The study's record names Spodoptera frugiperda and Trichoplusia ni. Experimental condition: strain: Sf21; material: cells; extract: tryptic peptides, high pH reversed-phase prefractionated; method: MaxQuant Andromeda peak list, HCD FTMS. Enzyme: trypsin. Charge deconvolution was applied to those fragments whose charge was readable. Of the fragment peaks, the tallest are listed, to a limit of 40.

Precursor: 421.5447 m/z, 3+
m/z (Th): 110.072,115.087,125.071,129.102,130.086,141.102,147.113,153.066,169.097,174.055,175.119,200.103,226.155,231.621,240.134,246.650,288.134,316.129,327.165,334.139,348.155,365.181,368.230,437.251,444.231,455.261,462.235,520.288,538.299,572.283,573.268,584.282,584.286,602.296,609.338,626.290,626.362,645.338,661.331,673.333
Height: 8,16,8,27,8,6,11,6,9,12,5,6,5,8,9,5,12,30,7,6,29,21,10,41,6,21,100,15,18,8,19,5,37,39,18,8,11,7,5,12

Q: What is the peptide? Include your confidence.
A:
  KPAASM(ox)AQPW(diox)K - 90%

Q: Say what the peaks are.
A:
  129.102 y1-18
  130.086 y1-17
  141.102 int(PA-28)
  147.113 y1
  169.097 int(PA)
  200.103 int(AQ)
  226.155 b2
  231.621 y3(2+)
  240.134 int(PAA)
  288.134 int(PW(diox)-28)
  316.129 int(PW(diox))
  327.165 int(PAAS)
  348.155 y2-17
  365.181 y2
  368.230 b4
  437.251 b5-18
  455.261 b5
  462.235 y3
  538.299 b6-64
  572.283 y4-18
  573.268 y4-17
  584.286 b6-18
  602.296 b6
  609.338 b7-64
  645.338 a7
  661.331 y5
  673.333 b7

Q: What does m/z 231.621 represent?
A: mz=231.621; ion=y3(2+); description=the last 3 residues (PWK), charge 2+

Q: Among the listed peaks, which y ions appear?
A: y1, y2, y3 and y5.